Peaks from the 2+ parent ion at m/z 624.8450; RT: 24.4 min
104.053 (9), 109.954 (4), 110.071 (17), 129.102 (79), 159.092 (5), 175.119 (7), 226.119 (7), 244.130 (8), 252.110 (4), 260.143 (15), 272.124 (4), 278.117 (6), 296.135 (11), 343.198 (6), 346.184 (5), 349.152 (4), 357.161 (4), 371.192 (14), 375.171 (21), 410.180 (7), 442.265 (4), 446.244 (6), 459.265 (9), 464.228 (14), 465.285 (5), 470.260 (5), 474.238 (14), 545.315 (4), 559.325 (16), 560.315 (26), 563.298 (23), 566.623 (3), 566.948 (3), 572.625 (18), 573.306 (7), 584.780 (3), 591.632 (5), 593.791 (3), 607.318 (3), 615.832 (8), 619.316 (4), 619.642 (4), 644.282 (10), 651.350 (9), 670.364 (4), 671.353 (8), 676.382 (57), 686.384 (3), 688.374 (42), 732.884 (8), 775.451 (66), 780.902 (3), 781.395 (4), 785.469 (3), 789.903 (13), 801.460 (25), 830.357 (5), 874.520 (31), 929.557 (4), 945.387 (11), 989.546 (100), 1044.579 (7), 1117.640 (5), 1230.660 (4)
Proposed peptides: {"MKDVVIVSMAR": 0.99}
Elemental formula: C53H97N15O15S2 | Calculated monoisotopic mass: 1247.6730 Da | Precursor mass error: +2.0 ppm | Backbone bonds with an ion: 8 of 10 | From protein: acetyl-CoA C-acetyltransferase (Celly_2417, F0RHG8) | Species: Cellulophaga lytica | Precursor neutral mass: 1247.675 Da | Stretches of unproven order: S8-A10
Matched peaks:
175.119 → y1
464.228 → y4
563.298 → y5
676.382 → y6
775.451 → y7
874.520 → y8
989.546 → y9
1117.640 → y10
559.325 → y10^2+
260.143 → b2
375.171 → b3
474.238 → b4
573.306 → b5
357.161 → b3-H2O
446.244 → a4
545.315 → a5
244.130 → internal KD
343.198 → internal KDV
442.265 → internal KDVV
104.053 → imm(M)
Probably co-isolated: TGHNYAWDKLQTINGR, 3+, precursor 625.32. Ions: b3 296.135, y3 346.184, b4 410.180, y4 459.265, y5 560.315, b6 644.282, y6 688.374, y7 801.460, b7 830.357, y8 929.557, b8 945.387, y9 1044.579, y10 1230.660

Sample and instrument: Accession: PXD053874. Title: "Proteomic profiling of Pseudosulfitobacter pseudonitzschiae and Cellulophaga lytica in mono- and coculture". Organisms in this study: Cellulophaga lytica and Pseudosulfitobacter pseudonitzschiae. The proteins had been digested by trypsin. Run on Orbitrap Exploris 480, fragmented with HCD.